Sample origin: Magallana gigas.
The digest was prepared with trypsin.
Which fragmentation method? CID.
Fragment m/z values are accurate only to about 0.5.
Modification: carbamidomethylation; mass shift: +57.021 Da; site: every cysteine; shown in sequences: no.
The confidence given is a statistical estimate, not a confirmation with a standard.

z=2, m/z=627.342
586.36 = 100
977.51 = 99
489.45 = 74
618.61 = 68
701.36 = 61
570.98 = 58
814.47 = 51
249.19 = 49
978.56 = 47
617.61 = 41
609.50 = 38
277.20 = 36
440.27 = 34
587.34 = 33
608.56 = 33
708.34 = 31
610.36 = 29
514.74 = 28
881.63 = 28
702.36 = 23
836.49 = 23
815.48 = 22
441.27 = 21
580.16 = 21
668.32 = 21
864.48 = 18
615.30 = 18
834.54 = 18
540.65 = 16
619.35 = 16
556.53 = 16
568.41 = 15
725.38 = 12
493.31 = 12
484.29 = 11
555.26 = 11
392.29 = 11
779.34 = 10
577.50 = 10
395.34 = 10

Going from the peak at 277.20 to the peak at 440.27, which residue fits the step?
gap=163.07; residue=tyrosine (Y); residue mass=163.06

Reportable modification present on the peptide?
None to report.

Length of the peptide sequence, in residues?
Number of residues: 10.

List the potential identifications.
LYYIDPVKDK
Confidence: 99%

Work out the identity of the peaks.
m/z 586.36: y5
m/z 977.51: y8
m/z 489.45: y4 or y8++
m/z 618.61: prec-H2O++
m/z 701.36: y6
m/z 570.98: y9++
m/z 814.47: y7
m/z 249.19: a2
m/z 978.56: y8 isotope
m/z 277.20: b2
m/z 440.27: b3
m/z 587.34: y5 isotope
m/z 702.36: y6 isotope
m/z 836.49: a7
m/z 815.48: y7 isotope
m/z 668.32: b5
m/z 864.48: b7
m/z 568.41: y5-H2O

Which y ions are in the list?
y5, y6, y7, y8 and y9.

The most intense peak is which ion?
You are looking at y5 at m/z 586.36, which corresponds to the last 5 residues (PVKDK), charge 1+.